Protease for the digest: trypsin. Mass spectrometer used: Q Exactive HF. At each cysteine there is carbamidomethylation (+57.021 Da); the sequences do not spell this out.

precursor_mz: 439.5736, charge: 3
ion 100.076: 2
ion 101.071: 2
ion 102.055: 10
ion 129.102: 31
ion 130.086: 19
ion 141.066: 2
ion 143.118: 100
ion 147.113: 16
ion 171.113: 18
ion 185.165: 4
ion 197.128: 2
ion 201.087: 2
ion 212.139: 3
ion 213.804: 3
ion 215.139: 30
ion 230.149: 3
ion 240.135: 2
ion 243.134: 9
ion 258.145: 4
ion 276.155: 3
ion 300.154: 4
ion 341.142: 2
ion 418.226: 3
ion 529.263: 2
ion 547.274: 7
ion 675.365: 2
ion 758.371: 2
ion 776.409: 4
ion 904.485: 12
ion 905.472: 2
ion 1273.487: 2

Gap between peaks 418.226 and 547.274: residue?
Observed difference: 129.048. Matching residue: glutamate (E). Residue mass: 129.043.

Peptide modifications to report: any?
None to report.

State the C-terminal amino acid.
Lysine (K)

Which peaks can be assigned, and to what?
- 147.113: y1
- 276.155: y2
- 418.226: y4
- 547.274: y5
- 675.365: y6
- 776.409: y7
- 904.485: y9
- 171.113: b2
- 129.102: y1-H2O
- 130.086: y1-NH3
- 258.145: y2-H2O
- 529.263: y5-H2O
- 143.118: a2
- 201.087: int EA
- 212.139: int TK-H2O
- 215.139: int LE-CO
- 230.149: int TK
- 243.134: int LE
- 300.154: int LEG
- 102.055: immonium E

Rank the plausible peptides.
AVLEGATKEAAEK - secure

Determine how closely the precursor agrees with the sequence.
We calculate m/z 439.5734, so the error is +0.5 ppm.